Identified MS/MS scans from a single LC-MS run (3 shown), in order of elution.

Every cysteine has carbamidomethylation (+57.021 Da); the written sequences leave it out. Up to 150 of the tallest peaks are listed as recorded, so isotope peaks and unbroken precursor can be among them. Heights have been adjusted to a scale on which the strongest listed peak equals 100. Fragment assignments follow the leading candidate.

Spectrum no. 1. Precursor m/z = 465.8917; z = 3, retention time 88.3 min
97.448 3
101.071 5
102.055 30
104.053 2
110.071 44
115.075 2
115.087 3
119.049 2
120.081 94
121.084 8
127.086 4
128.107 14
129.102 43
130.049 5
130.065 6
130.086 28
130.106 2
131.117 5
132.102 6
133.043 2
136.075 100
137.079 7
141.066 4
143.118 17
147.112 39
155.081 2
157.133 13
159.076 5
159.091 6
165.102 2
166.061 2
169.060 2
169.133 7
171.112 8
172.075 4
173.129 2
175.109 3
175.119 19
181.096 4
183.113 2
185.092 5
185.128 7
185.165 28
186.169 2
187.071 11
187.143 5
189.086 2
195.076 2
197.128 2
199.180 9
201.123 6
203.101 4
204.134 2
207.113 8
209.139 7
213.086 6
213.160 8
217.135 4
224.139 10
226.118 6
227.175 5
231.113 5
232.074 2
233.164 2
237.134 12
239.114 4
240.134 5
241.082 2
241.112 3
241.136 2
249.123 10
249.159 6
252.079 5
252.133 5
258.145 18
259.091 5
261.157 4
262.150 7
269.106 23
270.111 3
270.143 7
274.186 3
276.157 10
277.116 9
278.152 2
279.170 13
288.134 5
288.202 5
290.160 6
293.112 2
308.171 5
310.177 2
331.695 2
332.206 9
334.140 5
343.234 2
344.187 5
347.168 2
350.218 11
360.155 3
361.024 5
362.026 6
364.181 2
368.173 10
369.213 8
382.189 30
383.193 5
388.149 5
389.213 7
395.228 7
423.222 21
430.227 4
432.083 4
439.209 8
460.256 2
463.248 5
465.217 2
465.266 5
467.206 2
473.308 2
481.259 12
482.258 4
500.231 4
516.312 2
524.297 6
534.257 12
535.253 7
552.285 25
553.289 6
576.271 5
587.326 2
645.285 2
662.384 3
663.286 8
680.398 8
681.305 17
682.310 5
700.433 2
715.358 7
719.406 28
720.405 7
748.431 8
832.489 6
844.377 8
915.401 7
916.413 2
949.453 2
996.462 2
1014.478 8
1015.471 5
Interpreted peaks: 147.112 (y1) | 276.157 (y2) | 423.222 (y3) | 681.305 (y5) | 844.377 (y6) | 915.401 (y7) | 1014.478 (y8) | 576.271 (y9 2+) | 382.189 (b3) | 481.259 (b4) | 715.358 (b6) | 129.102 (y1-H2O) | 130.086 (y1-NH3) | 258.145 (y2-H2O) | 130.065 (y2-NH3 2+) | 534.257 (y4-H2O) | 996.462 (y8-H2O) | 364.181 (b3-H2O) | 463.248 (b4-H2O) | 217.135 (a2) | 143.118 (internal VA-CO) | 171.112 (internal VA) | 209.139 (internal HV-CO) | 237.134 (internal HV) | 241.082 (internal EE-H2O) | 241.112 (internal MH-CO) | 249.123 (internal EF-CO) | 259.091 (internal EE) | 269.106 (internal MH) | 277.116 (internal EF) | 293.112 (internal YE) | 308.171 (internal HVA) | 368.173 (internal MHV) | 439.209 (internal MHVA) | 102.055 (E immonium) | 104.053 (M immonium) | 110.071 (H immonium) | 120.081 (F immonium) | 136.075 (Y immonium) | 121.084 (F immonium M+1) | 137.079 (Y immonium M+1) | 270.111 (internal MH M+1) | 383.193 (b3 M+1) | 482.258 (b4 M+1) | 682.310 (y5 M+1)
Leading candidate: LMHVAYEEFEK, probability 0.99
Molecular formula: C64H94N14O19S; Calculated monoisotopic mass: 1394.6540 Da; Bond coverage: 8 of 10; From protein: Cytoplasmic dynein 1 heavy chain 1 (Dync1h1, Q9JHU4); Precursor neutral mass: 1394.653 Da

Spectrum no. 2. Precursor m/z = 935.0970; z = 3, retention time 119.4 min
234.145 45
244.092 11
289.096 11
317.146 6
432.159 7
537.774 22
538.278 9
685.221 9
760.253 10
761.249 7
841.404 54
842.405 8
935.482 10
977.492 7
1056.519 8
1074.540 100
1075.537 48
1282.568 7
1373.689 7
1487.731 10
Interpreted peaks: 234.145 (y2) | 977.492 (y8) | 1074.540 (y9) | 537.774 (y9 2+) | 1373.689 (y12) | 1487.731 (y13) | 760.253 (b7) | 685.221 (b6-H2O) | 244.092 (internal QD) | 289.096 (internal CQ) | 538.278 (y9 2+ M+1) | 1075.537 (y9 M+1)
Leading candidate: (-17.03)-QTSCQDGLSQDLNEAVPETERLDSK, probability 0.90
Molecular formula: C113H183N33O48S; Calculated monoisotopic mass: 2802.2614 Da; Bond coverage: 6 of 24; From protein: Neurabin-1 (Ppp1r9a, H3BJD6); Precursor neutral mass: 2802.269 Da

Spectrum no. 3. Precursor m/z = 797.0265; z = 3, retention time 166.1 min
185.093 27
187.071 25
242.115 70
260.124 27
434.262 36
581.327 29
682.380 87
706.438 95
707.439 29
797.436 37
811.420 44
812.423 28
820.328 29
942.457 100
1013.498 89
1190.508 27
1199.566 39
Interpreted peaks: 434.262 (y4) | 581.327 (y5) | 682.380 (y6) | 811.420 (y7) | 942.457 (y8) | 1013.498 (y9) | 1199.566 (y11) | 820.328 (b7) | 1190.508 (b10) | 187.071 (internal DA) | 812.423 (y7 M+1)
Leading candidate: DKGSMWDQLEDAAMETFSLSK, probability 0.90
Molecular formula: C102H157N25O37S2; Calculated monoisotopic mass: 2388.0614 Da; Bond coverage: 8 of 20; From protein: MAP kinase-activating death domain protein (Madd, Q80U28); Precursor neutral mass: 2388.058 Da

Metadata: The material is from Mus musculus. Experimental condition: material: whole brain lysate immunoprecipitate; treatment: anti-Gαo IP, GDP; dose: 100 µM nucleotide; extract: gel plug in-gel tryptic digest. The proteins had been digested by trypsin. MS/MS acquired on Q Exactive Plus.